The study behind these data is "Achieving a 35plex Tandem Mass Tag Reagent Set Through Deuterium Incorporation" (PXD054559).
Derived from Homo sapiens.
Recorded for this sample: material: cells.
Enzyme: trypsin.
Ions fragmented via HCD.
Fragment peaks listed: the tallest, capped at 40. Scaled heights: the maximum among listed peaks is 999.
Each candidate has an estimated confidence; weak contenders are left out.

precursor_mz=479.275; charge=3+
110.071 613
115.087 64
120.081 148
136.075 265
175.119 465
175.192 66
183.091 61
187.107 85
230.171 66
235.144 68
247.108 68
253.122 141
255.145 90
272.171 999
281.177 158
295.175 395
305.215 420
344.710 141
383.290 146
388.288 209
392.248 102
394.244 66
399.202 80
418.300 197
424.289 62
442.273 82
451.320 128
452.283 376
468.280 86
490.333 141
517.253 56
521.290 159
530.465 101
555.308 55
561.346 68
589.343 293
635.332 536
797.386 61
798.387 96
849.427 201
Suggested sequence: (+304.21)-FHVVYVDPR
Confidence in the match: highly likely, 95%
Monoisotopic mass: 1434.7944 Da | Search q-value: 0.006 | Protein match: T-box transcription factor TBX1 (TBX1, O43435) | Position in protein: 241-249 | Observed mass: 1434.803 Da | Order not shown by the fragments: Y5-D7
What each peak is:
y2: 272.171
imm. H: 110.071
y1: 175.119
intact tag: 305.215
b2++: 295.175
b1: 452.283
b2: 589.343
imm. Y: 136.075
imm. F: 120.081
b3++: 344.710
y2-NH3: 255.145
a2: 561.346
b4++: 394.244
a1: 424.289